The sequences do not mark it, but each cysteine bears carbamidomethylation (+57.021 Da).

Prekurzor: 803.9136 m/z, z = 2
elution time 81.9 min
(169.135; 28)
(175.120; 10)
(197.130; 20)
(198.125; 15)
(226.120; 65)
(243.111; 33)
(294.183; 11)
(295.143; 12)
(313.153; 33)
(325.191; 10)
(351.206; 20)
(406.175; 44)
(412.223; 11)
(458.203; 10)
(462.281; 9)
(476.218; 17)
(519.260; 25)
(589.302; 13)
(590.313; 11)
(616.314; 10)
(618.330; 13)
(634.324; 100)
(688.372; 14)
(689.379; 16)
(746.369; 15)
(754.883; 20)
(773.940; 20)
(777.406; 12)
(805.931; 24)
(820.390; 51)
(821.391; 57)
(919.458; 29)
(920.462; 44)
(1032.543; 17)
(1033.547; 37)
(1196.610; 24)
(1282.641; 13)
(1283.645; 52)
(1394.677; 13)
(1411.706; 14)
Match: VPQSYLVGEPGEGFK - 99%
Modified residues: none; Formula: C74H111N17O23; Theoretical neutral mass: 1605.8039 Da; Precursor error: +5.5 ppm; Cleavages seen: 9 of 14; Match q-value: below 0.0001; Precursor neutral mass: 1605.813 Da
Annotation:
634.324	y6
820.390	y8
313.153	int(PQS)
919.458	y9
169.135	a2
519.260	y5-H2O
197.130	b2
351.206	y3
1032.543	y10
476.218	int(PQSY)
688.372	b6
589.302	y11-H2O²⁺
1282.641	y12
295.143	int(PQS-H2O)
294.183	y2
412.223	b4
325.191	b3
616.314	y6-H2O

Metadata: The sample under study is from Bombyx mori. Conditions of this sample: material: whole animal; time: egg, freshly laid (white); stage: egg. Proteins were digested with trypsin. The instrument in this experiment was Orbitrap Exploris 480; ions were fragmented by HCD.